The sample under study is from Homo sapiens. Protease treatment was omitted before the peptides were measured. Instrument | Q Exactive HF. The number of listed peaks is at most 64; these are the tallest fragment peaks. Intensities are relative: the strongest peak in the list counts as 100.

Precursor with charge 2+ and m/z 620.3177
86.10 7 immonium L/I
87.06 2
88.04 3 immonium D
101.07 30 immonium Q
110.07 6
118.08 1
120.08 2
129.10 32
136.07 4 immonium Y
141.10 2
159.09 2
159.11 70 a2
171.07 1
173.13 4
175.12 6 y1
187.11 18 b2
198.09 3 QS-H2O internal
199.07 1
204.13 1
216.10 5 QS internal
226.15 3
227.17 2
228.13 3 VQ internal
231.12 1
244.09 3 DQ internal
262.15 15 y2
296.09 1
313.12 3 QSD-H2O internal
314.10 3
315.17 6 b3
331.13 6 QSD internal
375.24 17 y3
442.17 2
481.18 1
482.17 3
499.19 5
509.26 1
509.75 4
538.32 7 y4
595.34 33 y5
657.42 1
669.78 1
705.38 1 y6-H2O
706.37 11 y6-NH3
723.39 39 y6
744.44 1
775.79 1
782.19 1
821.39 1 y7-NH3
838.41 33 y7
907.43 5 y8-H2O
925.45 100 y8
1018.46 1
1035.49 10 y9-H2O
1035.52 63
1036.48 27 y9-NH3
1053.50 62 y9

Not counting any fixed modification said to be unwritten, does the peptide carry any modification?
Nope.

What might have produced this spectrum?
1. SVQSDQGYISR: 99%

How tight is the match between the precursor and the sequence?
Using the theoretical m/z of 620.3018, one obtains an error of +25.6 ppm.

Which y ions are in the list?
y1, y2, y3, y4, y5, y6, y7, y8 and y9.

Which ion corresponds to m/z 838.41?
That's y7 at m/z 838.41, in other words the last 7 residues (DQGYISR), charge 1+.

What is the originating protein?
Interleukin-17 receptor A (IL17RA, Q96F46), residues 789 to 799.